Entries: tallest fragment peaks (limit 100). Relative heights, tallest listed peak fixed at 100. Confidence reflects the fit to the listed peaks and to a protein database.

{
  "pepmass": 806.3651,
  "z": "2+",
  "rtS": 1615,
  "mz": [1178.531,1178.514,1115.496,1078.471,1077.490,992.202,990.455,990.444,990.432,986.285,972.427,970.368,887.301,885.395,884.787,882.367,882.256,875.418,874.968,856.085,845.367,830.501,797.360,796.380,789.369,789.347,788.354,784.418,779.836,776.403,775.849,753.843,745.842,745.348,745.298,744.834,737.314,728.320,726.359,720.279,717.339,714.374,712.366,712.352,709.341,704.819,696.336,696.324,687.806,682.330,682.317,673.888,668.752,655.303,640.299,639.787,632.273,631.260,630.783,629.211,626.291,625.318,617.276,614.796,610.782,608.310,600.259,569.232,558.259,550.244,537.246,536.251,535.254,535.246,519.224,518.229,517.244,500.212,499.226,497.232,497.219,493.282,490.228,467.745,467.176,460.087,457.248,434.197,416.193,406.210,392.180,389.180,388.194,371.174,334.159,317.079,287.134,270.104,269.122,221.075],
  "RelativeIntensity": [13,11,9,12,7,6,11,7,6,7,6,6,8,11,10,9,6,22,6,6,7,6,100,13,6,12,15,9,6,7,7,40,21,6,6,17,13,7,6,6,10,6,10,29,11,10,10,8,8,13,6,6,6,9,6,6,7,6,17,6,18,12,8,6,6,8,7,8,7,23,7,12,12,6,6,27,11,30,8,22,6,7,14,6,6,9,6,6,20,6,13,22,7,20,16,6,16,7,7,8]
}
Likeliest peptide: QGTFTSDYSKYLDS [0.99]
Elemental formula: C71H102N16O27; Calculated mass: 1610.7100 Da; Precursor error: +3.5 ppm; Explained intensity: 46%; Bond coverage: 11 of 13; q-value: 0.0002; Order not shown by the fragments: Q1-T3
Identified fragments: 221.075 is y2, 334.159 is y3, 497.219 is y4, 625.318 is y5, 712.352 is y6, 875.418 is y7, 990.444 is y8, 1077.490 is y9, 1178.514 is y10, 287.134 is b3, 434.197 is b4, 535.254 is b5, 737.314 is b7, 1115.496 is b10, 558.259 is b10²⁺, 639.787 is b11²⁺, 696.324 is b12²⁺, 753.843 is b13²⁺, 972.427 is y8-H2O, 704.819 is y12-H2O²⁺, 269.122 is b3-H2O, 270.104 is b3-NH3, 416.193 is b4-H2O, 517.244 is b5-H2O, 518.229 is b5-NH3, 720.279 is b7-NH3, 882.367 is b8-H2O, 970.368 is b9-NH3, 630.783 is b11-H2O²⁺, 631.260 is b11-NH3²⁺, 687.806 is b12-NH3²⁺, 744.834 is b13-H2O²⁺, 406.210 is a4, 797.360 is p-H2O²⁺, 392.180 is int. YLD, 467.176 is int. TSDY

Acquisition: The analysed material came from Mus musculus. Conditions of this sample: material: pancreas; extract: endogenous peptide extract. The peptides went into the measurement without being digested by a protease. Spectra from timsTOF HT.